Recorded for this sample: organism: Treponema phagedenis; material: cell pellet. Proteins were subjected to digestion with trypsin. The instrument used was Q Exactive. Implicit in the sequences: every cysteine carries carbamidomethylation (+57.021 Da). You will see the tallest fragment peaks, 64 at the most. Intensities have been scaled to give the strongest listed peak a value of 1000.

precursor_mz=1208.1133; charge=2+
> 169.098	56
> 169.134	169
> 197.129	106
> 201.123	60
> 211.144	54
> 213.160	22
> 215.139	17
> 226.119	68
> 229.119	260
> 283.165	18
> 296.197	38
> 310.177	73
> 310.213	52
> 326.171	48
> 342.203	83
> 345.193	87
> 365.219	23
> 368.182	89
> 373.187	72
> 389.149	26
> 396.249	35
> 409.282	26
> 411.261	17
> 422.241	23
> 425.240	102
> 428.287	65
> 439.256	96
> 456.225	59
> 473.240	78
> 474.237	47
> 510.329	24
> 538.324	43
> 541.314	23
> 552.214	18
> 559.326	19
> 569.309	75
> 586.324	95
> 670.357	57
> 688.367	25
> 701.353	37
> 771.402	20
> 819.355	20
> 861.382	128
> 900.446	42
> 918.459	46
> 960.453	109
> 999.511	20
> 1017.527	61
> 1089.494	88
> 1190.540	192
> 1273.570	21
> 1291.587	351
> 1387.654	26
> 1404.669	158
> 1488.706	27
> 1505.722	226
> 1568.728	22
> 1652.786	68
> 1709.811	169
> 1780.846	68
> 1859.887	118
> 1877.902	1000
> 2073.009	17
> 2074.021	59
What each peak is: y2+ +YK 310.177, y3+ +Y 473.240, y4+ +L 586.324, y5+ +D 701.353, y6+ +C 861.382, y7+ +V 960.453, y8+ +E 1089.494, y9+ +T 1190.540, y10+ +T 1291.587, y11+ +L 1404.669, y12+ +T 1505.722, y13+ +F 1652.786, y14+ +G 1709.811, y15+ +A 1780.846, y16+ +P 1877.902, y18+ +PV 2074.021, b2+ +VE 229.119, b3+ +L 342.203, b4+ +P 439.256, b5+ +V 538.324, y10-H2O+ 1273.570, y11-NH3+ 1387.654, y12-NH3+ 1488.706, y16-H2O+ 1859.887, a2+ 201.123, a4+ 411.261, a5+ 510.329, int(PA) 169.098, int(PV-CO) 169.134, int(PV) 197.129, int(LP) 211.144, int(TL) 215.139, int(PAG) 226.119, int(LPV) 310.213, int(PVPA) 365.219, int(PAGF) 373.187, int(EVC) 389.149, int(PVPAG) 422.241, int(PAGFT) 474.237, int(CDLY) 552.214, int(PVPAGF) 569.309
Match: VELPVPAGFTLTTEVCDLYYK (0.99)
Mods: only the fixed ones; Error: +1.7 ppm; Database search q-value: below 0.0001; Neutral mass: 2414.212 Da; Order taken from the database: V1-E2, Y20-K21